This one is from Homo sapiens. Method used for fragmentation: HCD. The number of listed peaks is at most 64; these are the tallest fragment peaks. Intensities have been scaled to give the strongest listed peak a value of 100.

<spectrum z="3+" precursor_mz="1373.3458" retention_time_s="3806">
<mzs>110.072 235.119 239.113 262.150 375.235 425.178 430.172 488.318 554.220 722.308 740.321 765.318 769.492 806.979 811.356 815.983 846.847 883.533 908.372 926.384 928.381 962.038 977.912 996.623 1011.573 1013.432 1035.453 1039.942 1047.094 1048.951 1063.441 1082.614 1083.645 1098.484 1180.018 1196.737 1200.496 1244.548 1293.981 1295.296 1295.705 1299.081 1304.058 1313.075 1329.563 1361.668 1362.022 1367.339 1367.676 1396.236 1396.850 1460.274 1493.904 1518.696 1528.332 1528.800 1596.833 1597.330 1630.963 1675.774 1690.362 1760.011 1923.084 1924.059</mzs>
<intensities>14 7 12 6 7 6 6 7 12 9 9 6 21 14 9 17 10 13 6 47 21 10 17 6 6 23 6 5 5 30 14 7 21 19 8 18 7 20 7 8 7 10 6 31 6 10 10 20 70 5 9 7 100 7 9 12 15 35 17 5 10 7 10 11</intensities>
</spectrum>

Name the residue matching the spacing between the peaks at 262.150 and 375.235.
They sit 113.085 apart, and that matches leucine or isoleucine (L/I) (residue mass 113.084).

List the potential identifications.
HTGEESVADHHEAEYYVAAVYEHPSILSLNPLALISR - 0.99

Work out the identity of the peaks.
ion	m/z
y2 +SR	262.150
y3 +I	375.235
y4 +L	488.318
y7 +PLA	769.492
y8 +N	883.533
y9 +L	996.623
y10 +S	1083.645
y11 +L	1196.737
y13 +SI	1396.850
y14 +P	1493.904
y15 +H	1630.963
y15^2	815.983
y16 +E	1760.011
y17 +Y	1923.084
y17^2	962.038
y18^2 +V	1011.573
y19^2 +A	1047.094
y20^2 +A	1082.614
y28^2	1596.833
y35^3	1293.981
b2 +HT	239.113
b4 +GE	425.178
b5 +E	554.220
b7 +SV	740.321
b8 +A	811.356
b9 +D	926.384
b10 +H	1063.441
b11 +H	1200.496
b14^2 +EAE	765.318
b15^2 +Y	846.847
b16^2 +Y	928.381
b17^2 +V	977.912
b18^2 +A	1013.432
b19^2 +A	1048.951
b20^2 +V	1098.484
b21^2 +Y	1180.018
b22^2 +E	1244.548
b23^2 +H	1313.075
y15-H2O^2	806.979
b7-H2O	722.308
b9-H2O	908.372
b19-H2O^2	1039.942
b23-H2O^2	1304.058
a10	1035.453
prec-H2O^3	1367.339
prec-NH3^3	1367.676
HP internal	235.119
YEH internal	430.172
imm H	110.072
y28^2 iso1	1597.330